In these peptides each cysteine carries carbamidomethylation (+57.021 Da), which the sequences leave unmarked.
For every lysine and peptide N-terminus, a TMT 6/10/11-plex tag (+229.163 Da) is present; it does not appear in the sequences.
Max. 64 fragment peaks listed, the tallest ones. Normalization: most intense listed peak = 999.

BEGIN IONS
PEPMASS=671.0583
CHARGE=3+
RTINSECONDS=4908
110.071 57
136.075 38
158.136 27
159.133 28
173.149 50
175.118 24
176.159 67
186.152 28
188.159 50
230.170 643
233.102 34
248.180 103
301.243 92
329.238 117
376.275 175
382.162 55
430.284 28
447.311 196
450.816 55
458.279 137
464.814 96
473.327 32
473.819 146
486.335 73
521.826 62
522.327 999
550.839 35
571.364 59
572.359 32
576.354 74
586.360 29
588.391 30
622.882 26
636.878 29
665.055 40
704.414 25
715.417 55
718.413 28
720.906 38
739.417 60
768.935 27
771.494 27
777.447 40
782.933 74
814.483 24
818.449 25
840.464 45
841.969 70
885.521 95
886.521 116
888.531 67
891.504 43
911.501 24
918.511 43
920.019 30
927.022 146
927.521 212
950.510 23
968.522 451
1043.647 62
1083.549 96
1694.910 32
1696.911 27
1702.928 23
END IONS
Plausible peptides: {"VELKN(deam)GATYEAK": "99%"}
Mods: deamidation on N5
Calculated monoisotopic mass: 2010.1606 Da
Intensity explained: 67%
Source protein: Serine protease HTRA1 (Htra1, Q9R118)
Residues: 230-241
Taxon: Mus musculus
Residues whose order the peaks leave open: none
Peak identities:
- Imm-Y, 136.075
- tag ion, 230.170
- a1, 301.243
- b1, 329.238
- y1, 376.275
- a2, 430.284
- y2, 447.311
- b2, 458.279
- b4^2, 464.814
- b5^2, 522.327
- b6^2, 550.839
- b3, 571.364
- y3, 576.354
- b7^2, 586.360
- b8^2, 636.878
- precursor-H2O^3, 665.055
- internal ELKN(deam), 715.417
- b9^2, 718.413
- y9^2, 720.906
- y4, 739.417
- y10-NH3^2, 768.935
- y10^2, 777.447
- b10^2, 782.933
- b11^2, 818.449
- y5, 840.464
- y11^2, 841.969
- y6, 911.501
- y7-H2O, 950.510
- y7, 968.522
- b5, 1043.647
- y8, 1083.549

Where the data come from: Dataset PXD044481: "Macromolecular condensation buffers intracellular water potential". Species sampled: Mus musculus. Sample details: material: primary lung fibroblasts; tmt channels: control, hypoosmotic, hyperosmotic, low temperature, high temperature (duplicates) mixed in one run. Protein cleavage by trypsin. Instrument: Q Exactive, HCD.